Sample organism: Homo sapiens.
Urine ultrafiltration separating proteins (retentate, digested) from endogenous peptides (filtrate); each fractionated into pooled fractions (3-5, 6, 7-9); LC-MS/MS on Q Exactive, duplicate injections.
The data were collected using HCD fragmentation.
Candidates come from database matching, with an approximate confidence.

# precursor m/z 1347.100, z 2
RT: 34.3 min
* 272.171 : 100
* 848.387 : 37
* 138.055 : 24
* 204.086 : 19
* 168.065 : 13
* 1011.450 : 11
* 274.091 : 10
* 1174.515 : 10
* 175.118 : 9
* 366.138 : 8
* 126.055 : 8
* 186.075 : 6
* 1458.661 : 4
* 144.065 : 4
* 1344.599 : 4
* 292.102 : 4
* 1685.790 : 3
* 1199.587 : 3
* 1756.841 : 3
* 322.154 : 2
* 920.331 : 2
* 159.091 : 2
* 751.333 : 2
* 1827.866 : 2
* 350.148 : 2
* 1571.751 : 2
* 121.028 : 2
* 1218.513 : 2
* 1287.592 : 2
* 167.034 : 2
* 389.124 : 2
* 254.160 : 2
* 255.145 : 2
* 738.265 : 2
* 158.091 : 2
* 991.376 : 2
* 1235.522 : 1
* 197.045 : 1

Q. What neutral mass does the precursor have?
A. Multiplying (m/z − 1.00728) by 2 gives a neutral mass of 2692.185 Da.

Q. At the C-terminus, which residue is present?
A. R, arginine.

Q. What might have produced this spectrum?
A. WYNNC(cam)QAANLNGIYYPGGSYDPR, 99%

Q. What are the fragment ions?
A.
m/z 158.091: y(1)-NH3
m/z 159.091: imm W
m/z 175.118: y(1)
m/z 254.160: y(2)-H2O
m/z 255.145: y(2)-NH3
m/z 272.171: y(2)
m/z 322.154: a(2)
m/z 350.148: b(2)
m/z 389.124: internal NNC(cam)
m/z 738.265: b(5)
m/z 751.333: y(7)
m/z 848.387: y(8)
m/z 920.331: b(7)-NH3
m/z 991.376: b(8)-NH3
m/z 1011.450: y(9)
m/z 1174.515: y(10)
m/z 1235.522: b(10)
m/z 1287.592: y(11)
m/z 1458.661: y(13)
m/z 1571.751: y(14)
m/z 1685.790: y(15)
m/z 1756.841: y(16)
m/z 1827.866: y(17)

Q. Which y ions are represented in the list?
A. y1, y2, y7, y8, y9, y10, y11, y13, y14, y15, y16 and y17.

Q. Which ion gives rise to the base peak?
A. The peak at m/z 272.171 is assigned to y(2), which represents the last 2 residues (PR), charge 1+.